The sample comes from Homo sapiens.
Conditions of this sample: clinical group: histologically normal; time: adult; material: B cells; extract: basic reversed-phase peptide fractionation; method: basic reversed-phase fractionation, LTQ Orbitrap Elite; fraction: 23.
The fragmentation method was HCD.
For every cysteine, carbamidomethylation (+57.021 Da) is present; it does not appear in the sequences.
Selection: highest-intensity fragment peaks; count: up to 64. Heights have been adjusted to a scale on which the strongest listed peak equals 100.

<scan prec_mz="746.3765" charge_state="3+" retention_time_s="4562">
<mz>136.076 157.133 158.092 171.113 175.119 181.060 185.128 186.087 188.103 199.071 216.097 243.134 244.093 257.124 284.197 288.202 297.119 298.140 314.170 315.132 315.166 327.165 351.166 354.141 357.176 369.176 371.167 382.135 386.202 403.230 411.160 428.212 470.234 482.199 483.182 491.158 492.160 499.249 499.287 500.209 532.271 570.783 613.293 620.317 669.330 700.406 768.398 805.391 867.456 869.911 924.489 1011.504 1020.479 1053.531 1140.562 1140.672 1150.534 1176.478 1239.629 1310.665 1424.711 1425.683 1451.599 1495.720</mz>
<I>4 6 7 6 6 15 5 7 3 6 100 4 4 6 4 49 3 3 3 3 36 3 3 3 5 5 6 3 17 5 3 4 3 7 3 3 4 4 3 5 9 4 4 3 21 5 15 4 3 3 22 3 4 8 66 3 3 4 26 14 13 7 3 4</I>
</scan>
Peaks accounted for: 175.119: y1+ +R | 288.202: y2+ +L | 403.230: y3+ +D | 532.271: y4+ +E | 669.330: y5+ +H | 768.398: y6+ +V | 924.489: y8+ +GV | 1053.531: y9+ +E | 1140.562: y10+ +S | 570.783: y10++ | 1239.629: y11+ +V | 620.317: y11++ | 1310.665: y12+ +A | 1424.711: y13+ +N | 805.391: y15++ +NA | 1011.504: y19++ | 216.097: b2+ +SQ | 315.166: b3+ +V | 386.202: b4+ +A | 499.287: b5+ +L | 158.092: y1-NH3+ | 199.071: b2-NH3+ | 298.140: b3-NH3+ | 369.176: b4-NH3+ | 188.103: a2+ | 157.133: int AL-CO | 171.113: int VA | 185.128: int AL | 186.087: int NA | 243.134: int LE | 244.093: int EN | 257.124: int ANA | 284.197: int VAL | 297.119: int ENA-H2O | 314.170: int ALE | 315.132: int ENA | 357.176: int LEN | 371.167: int NANA | 382.135: int HED | 428.212: int ALEN
Ranking:
* SQVALENANAVSEGVVHEDLR, 99%
Modifications: none; Formula: C93H153N29O35; Matched intensity: 83%; Backbone bonds with an ion: 17 of 20; Observed mass: 2236.108 Da; Residues the ladder does not order: S1-Q2, N7-A8, G14-V15